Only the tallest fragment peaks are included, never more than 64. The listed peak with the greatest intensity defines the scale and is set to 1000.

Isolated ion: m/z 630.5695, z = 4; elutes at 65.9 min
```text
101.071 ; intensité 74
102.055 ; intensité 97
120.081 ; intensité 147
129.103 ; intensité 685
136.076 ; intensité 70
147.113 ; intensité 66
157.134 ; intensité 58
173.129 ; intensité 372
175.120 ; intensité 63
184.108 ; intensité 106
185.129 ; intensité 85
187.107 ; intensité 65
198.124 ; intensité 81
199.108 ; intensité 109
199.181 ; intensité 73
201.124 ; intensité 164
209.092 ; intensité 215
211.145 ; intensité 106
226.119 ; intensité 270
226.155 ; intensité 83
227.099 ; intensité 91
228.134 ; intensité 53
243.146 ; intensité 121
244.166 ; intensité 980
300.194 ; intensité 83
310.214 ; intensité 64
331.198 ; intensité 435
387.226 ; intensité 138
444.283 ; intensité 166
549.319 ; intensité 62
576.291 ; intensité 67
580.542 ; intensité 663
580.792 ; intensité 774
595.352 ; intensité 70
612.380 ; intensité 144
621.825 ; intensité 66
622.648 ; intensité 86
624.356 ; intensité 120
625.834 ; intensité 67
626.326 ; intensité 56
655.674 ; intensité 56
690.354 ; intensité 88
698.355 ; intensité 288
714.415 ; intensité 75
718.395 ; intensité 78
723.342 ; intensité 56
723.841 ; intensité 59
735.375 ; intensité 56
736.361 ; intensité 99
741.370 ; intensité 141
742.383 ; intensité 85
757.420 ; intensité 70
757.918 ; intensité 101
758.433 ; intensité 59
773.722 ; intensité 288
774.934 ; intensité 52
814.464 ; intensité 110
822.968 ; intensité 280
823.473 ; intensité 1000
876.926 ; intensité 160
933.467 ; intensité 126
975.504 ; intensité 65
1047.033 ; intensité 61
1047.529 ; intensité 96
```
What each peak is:
ion	m/z
y1	175.120
y5	549.319
y11^2	625.834
y12^2	690.354
y15^2	876.926
y16^2	933.467
y16^3	622.648
y17^3	655.674
y19^2	1047.033
y19^3	698.355
y20^3	741.370
y21^3	773.722
y21^4	580.542
b2	201.124
a2	173.129
internal-GAV	228.134
imm E	102.055
imm F	120.081
y21^4+i	580.792
y19^2+i	1047.529
Suggested sequence: SIPEGAVIC[+57.0215]NVEHHVGDRGVFAR
Estimated confidence: fairly confident, 90%
Modifications: carbamidomethylation on C9
Theoretical neutral mass: 2518.2499 Da
Backbone bonds with an ion: 10 of 22
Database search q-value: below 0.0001
Precursor neutral mass: 2518.249 Da
Residues whose order the peaks leave open: S1-I2, G5-A6, C9-V11, H13-R18, G19-A22

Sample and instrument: Experimental condition: material: tempeh; extract: SDS lysate, S-Trap tryptic peptides. Digestion was done with trypsin. For these measurements the instrument was Orbitrap Exploris 480 and fragmentation was done by HCD.